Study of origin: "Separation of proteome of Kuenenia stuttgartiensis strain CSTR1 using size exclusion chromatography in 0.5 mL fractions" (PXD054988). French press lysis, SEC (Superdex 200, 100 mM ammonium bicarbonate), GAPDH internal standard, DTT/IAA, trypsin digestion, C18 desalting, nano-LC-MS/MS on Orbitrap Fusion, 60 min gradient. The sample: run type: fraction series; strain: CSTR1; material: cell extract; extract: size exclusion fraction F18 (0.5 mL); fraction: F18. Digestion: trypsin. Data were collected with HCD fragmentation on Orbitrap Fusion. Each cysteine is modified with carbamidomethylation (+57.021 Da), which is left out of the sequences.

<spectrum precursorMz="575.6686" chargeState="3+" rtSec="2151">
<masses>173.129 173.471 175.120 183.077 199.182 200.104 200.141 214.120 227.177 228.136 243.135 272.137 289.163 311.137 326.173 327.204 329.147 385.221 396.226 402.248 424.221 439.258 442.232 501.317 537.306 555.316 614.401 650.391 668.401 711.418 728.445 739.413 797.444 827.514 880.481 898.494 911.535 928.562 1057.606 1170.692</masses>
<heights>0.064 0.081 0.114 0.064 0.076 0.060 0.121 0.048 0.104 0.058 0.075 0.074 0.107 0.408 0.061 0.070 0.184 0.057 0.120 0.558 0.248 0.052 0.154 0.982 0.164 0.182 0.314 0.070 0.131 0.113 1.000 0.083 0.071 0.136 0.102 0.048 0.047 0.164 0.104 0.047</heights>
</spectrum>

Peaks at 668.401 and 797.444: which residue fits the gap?
That is a gap of 129.043, so it matches glutamate (E) (residue mass 129.043).

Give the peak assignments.
175.120 [y1 +R], 289.163 [y2 +N], 402.248 [y3 +L], 501.317 [y4 +V], 614.401 [y5 +I], 728.445 [y6 +N], 827.514 [y7 +V], 928.562 [y8 +T], 1057.606 [y9 +E], 1170.692 [y10 +L], 329.147 [b3 +EAQ], 442.232 [b4 +I], 555.316 [b5 +L], 668.401 [b6 +L], 797.444 [b7 +E], 898.494 [b8 +T], 272.137 [y2-17], 385.221 [y3-17], 711.418 [y6-17], 911.535 [y8-17], 183.077 [b2-18], 311.137 [b3-18], 424.221 [b4-18], 537.306 [b5-18], 650.391 [b6-18], 880.481 [b8-18], 199.182 [internal-IL-28], 200.104 [internal-AQ], 200.141 [internal-NI-28], 214.120 [internal-VN], 227.177 [internal-IL], 228.136 [internal-NI], 243.135 [internal-LE], 327.204 [internal-VNI]

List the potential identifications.
EAQILLETVNIVLNR [99%]

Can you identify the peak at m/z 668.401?
The signal at m/z 668.401 is annotated b6: the first 6 residues (EAQILL), charge 1+.

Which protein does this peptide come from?
Serine hydroxymethyltransferase (glyA, A0A2C9CE24, Kuenenia stuttgartiensis), residues 326 to 340.